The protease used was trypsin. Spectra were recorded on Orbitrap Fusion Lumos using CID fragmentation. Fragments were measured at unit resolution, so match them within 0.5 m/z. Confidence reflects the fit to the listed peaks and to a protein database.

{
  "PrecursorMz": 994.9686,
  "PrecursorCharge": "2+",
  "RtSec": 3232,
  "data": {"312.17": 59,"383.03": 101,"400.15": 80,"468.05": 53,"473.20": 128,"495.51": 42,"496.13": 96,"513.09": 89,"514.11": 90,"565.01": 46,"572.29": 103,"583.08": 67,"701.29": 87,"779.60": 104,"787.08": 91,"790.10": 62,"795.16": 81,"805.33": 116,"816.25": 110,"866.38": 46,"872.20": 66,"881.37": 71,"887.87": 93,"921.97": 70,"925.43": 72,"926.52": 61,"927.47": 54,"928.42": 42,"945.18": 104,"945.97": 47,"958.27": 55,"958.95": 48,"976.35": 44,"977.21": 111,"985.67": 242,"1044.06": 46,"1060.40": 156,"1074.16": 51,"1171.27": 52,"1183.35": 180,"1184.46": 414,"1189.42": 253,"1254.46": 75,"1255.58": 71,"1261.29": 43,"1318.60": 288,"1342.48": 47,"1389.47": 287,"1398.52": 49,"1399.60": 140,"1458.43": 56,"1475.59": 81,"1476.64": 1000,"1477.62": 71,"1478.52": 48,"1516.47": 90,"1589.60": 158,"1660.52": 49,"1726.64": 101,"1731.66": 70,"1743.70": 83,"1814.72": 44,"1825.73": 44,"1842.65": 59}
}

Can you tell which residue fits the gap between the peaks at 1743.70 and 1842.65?
The two peaks differ by 98.95; this matches valine (V), residue mass 99.07.

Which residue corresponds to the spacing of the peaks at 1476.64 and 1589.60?
Difference 112.96, in line with leucine or isoleucine (L/I) (residue mass 113.08).

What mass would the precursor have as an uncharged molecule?
The neutral mass is 1987.923 Da, from (m/z − 1.00728) × 2.

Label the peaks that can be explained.
383.03 is b4-NH3; 400.15 is b4; 473.20 is y4; 496.13 is b5-NH3; 513.09 is b5; 572.29 is y5; 583.08 is b6-NH3; 701.29 is y6; 795.16 is y14 2+; 816.25 is y7; 866.38 is y16 2+; 945.18 is y8; 985.67 is precursor-H2O 2+; 1060.40 is y9; 1189.42 is y10; 1318.60 is y11; 1389.47 is y12; 1458.43 is y13-H2O; 1476.64 is y13; 1477.62 is y13 isotope; 1516.47 is b14; 1589.60 is y14; 1660.52 is y15; 1726.64 is b16-NH3; 1731.66 is y16; 1743.70 is b16; 1814.72 is a17; 1825.73 is b17-NH3; 1842.65 is b17

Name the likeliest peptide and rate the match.
QEAAISAEEDEDEVNIVK [99%]

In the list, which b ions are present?
b4, b5, b14, b16 and b17.

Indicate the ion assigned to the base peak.
mz=1476.64; ion=y13; description=the last 13 residues (SAEEDEDEVNIVK), charge 1+